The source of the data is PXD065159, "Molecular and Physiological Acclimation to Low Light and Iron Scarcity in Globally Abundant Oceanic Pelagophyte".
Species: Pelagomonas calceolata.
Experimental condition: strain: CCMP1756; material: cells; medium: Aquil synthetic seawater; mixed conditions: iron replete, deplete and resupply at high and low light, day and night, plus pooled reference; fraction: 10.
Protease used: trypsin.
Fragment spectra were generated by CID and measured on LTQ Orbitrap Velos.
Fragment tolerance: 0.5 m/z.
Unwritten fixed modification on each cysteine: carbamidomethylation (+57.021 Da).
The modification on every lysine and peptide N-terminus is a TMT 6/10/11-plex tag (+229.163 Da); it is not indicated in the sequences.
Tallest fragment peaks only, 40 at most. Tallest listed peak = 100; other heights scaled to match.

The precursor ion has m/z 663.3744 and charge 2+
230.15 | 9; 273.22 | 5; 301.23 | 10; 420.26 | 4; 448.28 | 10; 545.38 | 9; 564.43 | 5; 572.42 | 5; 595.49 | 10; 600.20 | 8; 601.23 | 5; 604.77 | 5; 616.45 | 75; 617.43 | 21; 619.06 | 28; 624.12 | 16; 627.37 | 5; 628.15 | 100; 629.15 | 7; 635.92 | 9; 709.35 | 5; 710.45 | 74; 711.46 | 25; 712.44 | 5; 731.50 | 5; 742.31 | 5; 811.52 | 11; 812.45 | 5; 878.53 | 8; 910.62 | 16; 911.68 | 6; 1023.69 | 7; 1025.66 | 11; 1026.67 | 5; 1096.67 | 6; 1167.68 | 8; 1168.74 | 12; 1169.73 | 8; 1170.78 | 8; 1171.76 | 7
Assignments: 616.45 is y6+, 731.50 is y7+, 878.53 is y8+, 1025.66 is y9+, 301.23 is b1+, 448.28 is b2+, 595.49 is b3+, 710.45 is b4+, 811.52 is b5+, 910.62 is b6+, 1023.69 is b7+, 619.06 is b9++, 273.22 is a1+, 420.26 is a2+, 617.43 is y6+ iso1, 711.46 is b4+ iso1, 812.45 is b5+ iso1, 911.68 is b6+ iso1, 1026.67 is y9+ iso1
Peptide candidates:
  AFFDTVLGRA	0.99
PTMs: only the fixed ones
Calculated mass: 1324.7342 Da
Precursor error: +0.0 ppm
Cleavages seen: 8 of 9
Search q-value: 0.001
Observed mass: 1324.734 Da
Residues whose order the peaks leave open: G8-R9